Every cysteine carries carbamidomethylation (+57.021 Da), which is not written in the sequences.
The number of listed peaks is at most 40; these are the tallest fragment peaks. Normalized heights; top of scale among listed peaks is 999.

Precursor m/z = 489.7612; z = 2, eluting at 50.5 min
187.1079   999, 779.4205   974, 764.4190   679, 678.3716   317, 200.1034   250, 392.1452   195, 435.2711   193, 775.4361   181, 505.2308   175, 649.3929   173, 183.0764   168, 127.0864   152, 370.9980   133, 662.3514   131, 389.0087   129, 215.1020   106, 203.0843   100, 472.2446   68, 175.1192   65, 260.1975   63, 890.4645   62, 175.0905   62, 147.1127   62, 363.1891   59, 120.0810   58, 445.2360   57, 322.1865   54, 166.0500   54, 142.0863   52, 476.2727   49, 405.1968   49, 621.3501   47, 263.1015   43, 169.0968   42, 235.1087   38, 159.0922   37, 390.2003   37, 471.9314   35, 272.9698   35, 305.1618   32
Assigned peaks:
- y1+ +R, 175.1192
- y2+ +F, 322.1865
- y3+ +L, 435.2711
- y4+ +W, 621.3501
- y5+ +G, 678.3716
- y6+ +T, 779.4205
- b2+ +AQ, 200.1034
- y2-NH3+, 305.1618
- y7-H2O++, 445.2360
- b2-NH3+, 183.0764
- Imm-F, 120.0810
- Imm-W, 159.0922
Sequence: AQTGWLFR
Certainty: high, 99%
PTMs: none; Formula: C46H67N13O11; Matched intensity: 36%; Bonds covered: 6 of 7; Stretches of unproven order: A1-Q2

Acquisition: Organism: Homo sapiens. Proteins were cut into peptides with trypsin. Peptides were fragmented with HCD.